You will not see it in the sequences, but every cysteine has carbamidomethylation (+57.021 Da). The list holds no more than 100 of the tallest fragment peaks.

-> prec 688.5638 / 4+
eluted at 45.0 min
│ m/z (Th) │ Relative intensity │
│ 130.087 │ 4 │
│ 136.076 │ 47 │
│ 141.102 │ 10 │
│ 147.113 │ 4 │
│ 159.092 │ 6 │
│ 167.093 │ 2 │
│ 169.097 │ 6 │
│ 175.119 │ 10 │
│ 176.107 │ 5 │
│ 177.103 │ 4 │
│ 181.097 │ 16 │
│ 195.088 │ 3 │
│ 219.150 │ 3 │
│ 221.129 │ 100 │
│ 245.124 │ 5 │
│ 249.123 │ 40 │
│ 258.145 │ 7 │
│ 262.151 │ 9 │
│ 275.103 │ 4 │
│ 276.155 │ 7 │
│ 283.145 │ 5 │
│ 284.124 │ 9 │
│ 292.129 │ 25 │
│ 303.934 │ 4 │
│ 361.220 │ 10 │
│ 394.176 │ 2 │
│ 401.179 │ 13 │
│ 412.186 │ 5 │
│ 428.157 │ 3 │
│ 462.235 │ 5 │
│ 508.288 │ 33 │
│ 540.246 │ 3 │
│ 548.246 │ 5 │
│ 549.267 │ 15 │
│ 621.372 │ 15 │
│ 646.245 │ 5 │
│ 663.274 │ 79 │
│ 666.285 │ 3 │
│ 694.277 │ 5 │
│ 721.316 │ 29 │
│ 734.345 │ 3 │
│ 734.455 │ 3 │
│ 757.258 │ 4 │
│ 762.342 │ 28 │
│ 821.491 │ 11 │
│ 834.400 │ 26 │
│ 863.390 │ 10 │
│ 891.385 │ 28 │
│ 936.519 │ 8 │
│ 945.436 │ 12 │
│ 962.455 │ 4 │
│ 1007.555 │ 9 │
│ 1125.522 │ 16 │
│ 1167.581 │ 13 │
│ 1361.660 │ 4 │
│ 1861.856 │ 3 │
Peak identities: 175.12: y1+; 262.15: y2+; 361.22: y3+; 508.29: y4+; 621.37: y5+; 734.46: y6+; 821.49: y7+; 936.52: y8+; 1007.56: y9+; 1167.58: y10+; 1361.66: y12+; 401.18: b3+; 548.25: b4+; 663.27: b5+; 762.34: b6+; 891.39: b7+; 245.12: y2-NH3+; 646.25: b5-NH3+; 734.35: a6+; 863.39: a7+; 284.12: internal PAD
Best hit: REDFDVEPADSEGHCADSLIFVSR
Assignment confidence: secure
Modified residues: only the fixed ones; Elemental formula: C116H175N33O43S; Calculated monoisotopic mass: 2750.2242 Da; Intensity explained: 42%; Precursor neutral mass: 2750.226 Da; Order not shown by the fragments: R1-D3, P8-E12, G13-H14
Another precursor seems to contribute: TFYQIGDSWEK/2 at m/z 687.32, with 147.11: y1+; 249.12: b2+; 276.16: y2+; 412.19: b3+; 462.24: y3+; 540.25: b4+; 549.27: y4+; 721.32: y6+; 834.40: y7+; 962.46: y8+; 1125.52: y9+

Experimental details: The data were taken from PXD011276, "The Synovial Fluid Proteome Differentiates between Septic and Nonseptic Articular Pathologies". The sample derives from Equus caballus. Sample conditions: material: synovial fluid; health: osteochondrosis; extract: ProteoMiner low-abundance protein enrichment, on-bead tryptic digest. For digestion, trypsin was used. Spectrometer: Q Exactive.